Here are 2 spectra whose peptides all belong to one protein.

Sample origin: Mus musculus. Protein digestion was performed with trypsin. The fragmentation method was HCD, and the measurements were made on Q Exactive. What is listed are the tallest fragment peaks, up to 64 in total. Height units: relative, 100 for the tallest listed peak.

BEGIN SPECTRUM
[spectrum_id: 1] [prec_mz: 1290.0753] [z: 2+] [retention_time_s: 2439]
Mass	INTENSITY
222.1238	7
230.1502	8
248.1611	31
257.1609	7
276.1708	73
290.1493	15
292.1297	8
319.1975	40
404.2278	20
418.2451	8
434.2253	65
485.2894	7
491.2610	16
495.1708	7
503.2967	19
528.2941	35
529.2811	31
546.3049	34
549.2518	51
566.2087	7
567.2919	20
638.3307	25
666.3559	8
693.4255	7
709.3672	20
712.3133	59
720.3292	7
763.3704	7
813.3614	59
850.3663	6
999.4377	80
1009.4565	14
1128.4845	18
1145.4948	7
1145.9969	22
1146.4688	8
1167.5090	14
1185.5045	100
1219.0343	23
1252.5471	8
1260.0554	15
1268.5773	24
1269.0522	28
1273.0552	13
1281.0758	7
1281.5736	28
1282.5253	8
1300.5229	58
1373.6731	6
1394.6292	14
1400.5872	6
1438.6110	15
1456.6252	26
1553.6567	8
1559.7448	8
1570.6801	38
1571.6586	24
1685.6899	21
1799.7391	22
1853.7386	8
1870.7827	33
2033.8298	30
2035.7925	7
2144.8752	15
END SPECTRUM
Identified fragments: y2 at 248.1611 | y3 at 319.1975 | y4 at 434.2253 | y5 at 549.2518 | y6 at 712.3133 | y7 at 813.3614 | y8 at 999.4377 | y9 at 1128.4845 | y10 at 1185.5045 | y11 at 1300.5229 | y13 at 1456.6252 | y14 at 1570.6801 | y15 at 1685.6899 | y16 at 1799.7391 | y17 at 1870.7827 | y18 at 2033.8298 | y20++ at 1145.4948 | y21++ at 1219.0343 | b2 at 290.1493 | b3 at 418.2451 | b4 at 546.3049 | b5 at 709.3672 | b12 at 1394.6292 | y2-H2O at 230.1502 | y10-H2O at 1167.5090 | y11-H2O at 1282.5253 | y13-H2O at 1438.6110 | y14-NH3 at 1553.6567 | y17-NH3 at 1853.7386 | y19-NH3 at 2144.8752 | b4-H2O at 528.2941 | b4-NH3 at 529.2811 | b6-NH3 at 763.3704 | precursor-H2O++ at 1281.0758 | internal KQ at 257.1609 | internal FK at 276.1708 | internal QY at 292.1297 | internal FKQ at 404.2278 | internal KQYA at 491.2610 | internal TYDD at 495.1708 | internal FKQY at 567.2919
Ranked matches:
  (+43.01)-VFKQYANDNGVDGEWTYDDATK, probability 0.90

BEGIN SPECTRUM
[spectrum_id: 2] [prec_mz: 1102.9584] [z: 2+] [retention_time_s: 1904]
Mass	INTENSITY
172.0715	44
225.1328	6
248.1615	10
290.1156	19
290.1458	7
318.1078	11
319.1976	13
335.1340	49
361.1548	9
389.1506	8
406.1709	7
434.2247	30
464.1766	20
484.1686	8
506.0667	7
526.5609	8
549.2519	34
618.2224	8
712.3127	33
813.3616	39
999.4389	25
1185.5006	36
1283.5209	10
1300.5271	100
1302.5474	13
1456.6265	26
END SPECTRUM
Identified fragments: y2 at 248.1615 | y3 at 319.1976 | y4 at 434.2247 | y5 at 549.2519 | y6 at 712.3127 | y7 at 813.3616 | y8 at 999.4389 | y10 at 1185.5006 | y11 at 1300.5271 | y13 at 1456.6265 | b1 at 172.0715 | b2 at 335.1340 | b3 at 406.1709 | b2-NH3 at 318.1078 | b3-NH3 at 389.1506 | b5-NH3 at 618.2224 | internal YAND at 464.1766
Ranked matches:
  (+43.01)-QYANDNGVDGEWTYDDATK, probability 0.85

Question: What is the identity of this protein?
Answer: Immunoglobulin G-binding protein G (spg, P06654, Streptococcus sp.).

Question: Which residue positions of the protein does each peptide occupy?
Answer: VFKQYANDNGVDGEWTYDDATK (255-276), QYANDNGVDGEWTYDDATK (258-276).

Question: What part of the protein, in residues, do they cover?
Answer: That is 22 of 448 residues, so 5%.